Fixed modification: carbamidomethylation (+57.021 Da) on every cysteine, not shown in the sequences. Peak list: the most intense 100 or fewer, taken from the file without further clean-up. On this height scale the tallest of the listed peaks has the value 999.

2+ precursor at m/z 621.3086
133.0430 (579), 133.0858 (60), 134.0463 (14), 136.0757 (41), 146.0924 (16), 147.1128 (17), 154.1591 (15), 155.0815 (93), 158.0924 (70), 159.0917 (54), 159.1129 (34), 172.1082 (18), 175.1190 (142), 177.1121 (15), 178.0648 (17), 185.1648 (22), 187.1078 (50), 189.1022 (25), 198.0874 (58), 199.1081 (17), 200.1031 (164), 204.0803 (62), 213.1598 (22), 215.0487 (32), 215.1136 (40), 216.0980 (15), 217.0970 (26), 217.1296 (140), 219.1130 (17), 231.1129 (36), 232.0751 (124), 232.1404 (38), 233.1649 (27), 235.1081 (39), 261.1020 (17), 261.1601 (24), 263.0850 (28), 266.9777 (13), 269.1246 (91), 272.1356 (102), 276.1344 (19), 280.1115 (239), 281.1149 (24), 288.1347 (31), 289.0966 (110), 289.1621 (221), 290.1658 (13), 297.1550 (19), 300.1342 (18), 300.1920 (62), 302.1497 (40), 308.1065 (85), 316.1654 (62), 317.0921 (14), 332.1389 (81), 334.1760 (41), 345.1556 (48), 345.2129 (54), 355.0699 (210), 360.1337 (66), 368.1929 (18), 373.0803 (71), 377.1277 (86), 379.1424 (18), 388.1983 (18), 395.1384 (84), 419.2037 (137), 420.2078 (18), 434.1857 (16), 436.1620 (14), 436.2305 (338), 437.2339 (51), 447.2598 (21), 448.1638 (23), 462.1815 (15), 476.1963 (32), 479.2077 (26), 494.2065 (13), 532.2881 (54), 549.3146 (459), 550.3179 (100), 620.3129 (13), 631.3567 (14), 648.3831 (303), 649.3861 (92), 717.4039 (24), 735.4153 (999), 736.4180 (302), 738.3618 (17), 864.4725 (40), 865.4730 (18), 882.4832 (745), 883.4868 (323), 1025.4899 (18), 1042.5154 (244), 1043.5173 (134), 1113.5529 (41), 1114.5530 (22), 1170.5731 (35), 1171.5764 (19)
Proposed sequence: AGACFSVLFGGR (confident)
Mods: only the fixed ones; Calculated mass: 1240.6023 Da; Mass error: +0.3 ppm; Share of listed intensity explained: 83%; Backbone bonds with an ion: 11 of 11; Protein match: Fibrillin-3 (FBN3, Q75N90); Protein's organism: Homo sapiens; Measured neutral mass: 1240.603 Da; Residues the ladder does not order: none
What each peak is: 175.1190 y_1 +R | 232.1404 y_2 +G | 289.1621 y_3 +G | 436.2305 y_4 +F | 549.3146 y_5 +L | 648.3831 y_6 +V | 735.4153 y_7 +S | 882.4832 y_8 +F | 1042.5154 y_9 +C | 1113.5529 y_10 +A | 1170.5731 y_11 +G | 200.1031 b_3 +AGA | 360.1337 b_4 +C | 158.0924 y_1-NH3 | 215.1136 y_2-NH3 | 272.1356 y_3-NH3 | 419.2037 y_4-NH3 | 532.2881 y_5-NH3 | 631.3567 y_6-NH3 | 717.4039 y_7-H2O | 864.4725 y_8-H2O | 1025.4899 y_9-NH3 | 172.1082 a_3 | 332.1389 a_4 | 159.1129 int(SV-CO) | 185.1648 int(VL-CO) | 187.1078 int(SV) | 204.0803 int(AC-CO) | 213.1598 int(VL) | 217.0970 int(FS-H2O) | 232.0751 int(AC) | 233.1649 int(LF-CO) | 235.1081 int(FS) | 261.1601 int(LF) | 280.1115 int(CF-CO) | 289.0966 int(GAC) | 300.1920 int(SVL) | 308.1065 int(CF) | 316.1654 int(FSV-H2O) | 334.1760 int(FSV) | 377.1277 int(CFS-H2O) | 379.1424 int(ACF) | 395.1384 int(CFS) | 436.1620 int(GACF) | 447.2598 int(FSVL) | 494.2065 int(CFSV) | 133.0430 Imm-C(cam) | 134.0463 Imm-C(cam) M+1 | 281.1149 int(CF-CO) M+1 | 290.1658 y_3 M+1 | 420.2078 y_4-NH3 M+1 | 437.2339 y_4 M+1 | 550.3179 y_5 M+1 | 649.3861 y_6 M+1 | 736.4180 y_7 M+1 | 865.4730 y_8-H2O M+1 | 883.4868 y_8 M+1 | 1043.5173 y_9 M+1 | 1114.5530 y_10 M+1 | 1171.5764 y_11 M+1

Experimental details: The sample analysed here came from Homo sapiens. The sample: clinical group: histologically normal; time: fetal; material: ovary; extract: SDS-PAGE gel protein fractionation; method: gel fractionation, LTQ Orbitrap Velos; fraction: 01. Digestion enzyme: trypsin. Precursor fragmentation: HCD.